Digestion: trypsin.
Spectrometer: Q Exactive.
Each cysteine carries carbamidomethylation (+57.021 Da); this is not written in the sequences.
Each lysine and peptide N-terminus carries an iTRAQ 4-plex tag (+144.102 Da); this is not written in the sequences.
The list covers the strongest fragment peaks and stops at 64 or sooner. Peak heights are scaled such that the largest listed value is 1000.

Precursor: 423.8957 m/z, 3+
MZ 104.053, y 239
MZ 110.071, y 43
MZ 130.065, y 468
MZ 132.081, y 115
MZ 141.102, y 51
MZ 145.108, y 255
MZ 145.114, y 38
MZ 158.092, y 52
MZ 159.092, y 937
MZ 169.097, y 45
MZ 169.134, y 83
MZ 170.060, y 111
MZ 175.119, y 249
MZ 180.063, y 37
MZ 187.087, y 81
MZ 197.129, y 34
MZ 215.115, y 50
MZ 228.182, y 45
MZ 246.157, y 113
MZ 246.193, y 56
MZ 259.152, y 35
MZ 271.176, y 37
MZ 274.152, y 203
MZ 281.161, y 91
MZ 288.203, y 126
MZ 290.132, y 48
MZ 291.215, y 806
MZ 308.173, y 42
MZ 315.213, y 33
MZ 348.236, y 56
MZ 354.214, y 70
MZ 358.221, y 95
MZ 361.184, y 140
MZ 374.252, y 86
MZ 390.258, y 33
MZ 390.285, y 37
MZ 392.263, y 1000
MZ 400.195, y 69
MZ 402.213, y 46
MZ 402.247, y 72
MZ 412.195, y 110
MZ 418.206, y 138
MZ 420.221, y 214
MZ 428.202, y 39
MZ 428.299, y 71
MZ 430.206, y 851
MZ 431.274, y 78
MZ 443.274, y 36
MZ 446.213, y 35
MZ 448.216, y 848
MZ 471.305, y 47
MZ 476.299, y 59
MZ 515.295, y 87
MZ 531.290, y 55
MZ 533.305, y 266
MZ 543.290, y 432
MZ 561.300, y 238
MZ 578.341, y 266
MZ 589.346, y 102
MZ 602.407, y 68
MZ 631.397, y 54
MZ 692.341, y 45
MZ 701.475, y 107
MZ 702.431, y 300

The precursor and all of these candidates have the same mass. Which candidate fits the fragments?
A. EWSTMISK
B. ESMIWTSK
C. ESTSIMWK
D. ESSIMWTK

Selected: D, ESSIMWTK.

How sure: 99%
Peak labels: 392.263 -> y2; 159.092 -> imm(W); 430.206 -> b3-18; 448.216 -> b3; 291.215 -> y1; 543.290 -> b4-18; 578.341 -> y3; 533.305 -> a4; 145.108 -> whole tag; 104.053 -> imm(M); 561.300 -> b4; 420.221 -> a3; 274.152 -> b1; 361.184 -> b2; 246.157 -> a1; 281.161 -> y3-17^2+; 374.252 -> y2-18; 692.341 -> b5